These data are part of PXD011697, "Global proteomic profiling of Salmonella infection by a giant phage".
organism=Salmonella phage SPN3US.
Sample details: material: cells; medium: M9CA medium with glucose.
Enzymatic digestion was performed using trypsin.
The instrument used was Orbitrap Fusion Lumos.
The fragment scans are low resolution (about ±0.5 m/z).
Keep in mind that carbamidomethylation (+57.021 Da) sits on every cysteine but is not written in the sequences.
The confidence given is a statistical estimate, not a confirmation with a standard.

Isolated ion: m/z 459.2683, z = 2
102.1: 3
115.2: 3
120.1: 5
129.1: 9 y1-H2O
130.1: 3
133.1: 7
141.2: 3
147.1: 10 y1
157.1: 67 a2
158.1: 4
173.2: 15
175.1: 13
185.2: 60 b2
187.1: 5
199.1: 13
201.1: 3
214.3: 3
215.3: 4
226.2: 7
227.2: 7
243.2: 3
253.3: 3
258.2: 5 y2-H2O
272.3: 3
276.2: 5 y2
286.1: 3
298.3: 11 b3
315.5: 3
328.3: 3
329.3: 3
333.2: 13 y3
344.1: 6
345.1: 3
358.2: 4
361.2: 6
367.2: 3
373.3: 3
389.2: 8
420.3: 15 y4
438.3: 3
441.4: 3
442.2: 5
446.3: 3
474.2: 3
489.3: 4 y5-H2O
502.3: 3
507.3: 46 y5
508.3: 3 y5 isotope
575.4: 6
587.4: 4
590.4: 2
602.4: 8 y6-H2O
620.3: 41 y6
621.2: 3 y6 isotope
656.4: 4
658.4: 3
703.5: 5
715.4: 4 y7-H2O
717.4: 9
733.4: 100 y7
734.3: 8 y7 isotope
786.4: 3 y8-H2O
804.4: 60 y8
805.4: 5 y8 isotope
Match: LALLSSGEK 0.99
Modified residues: none
Formula: C40H72N10O14
Precursor mass error: -1.0 ppm
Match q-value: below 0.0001
Order not shown by the fragments: none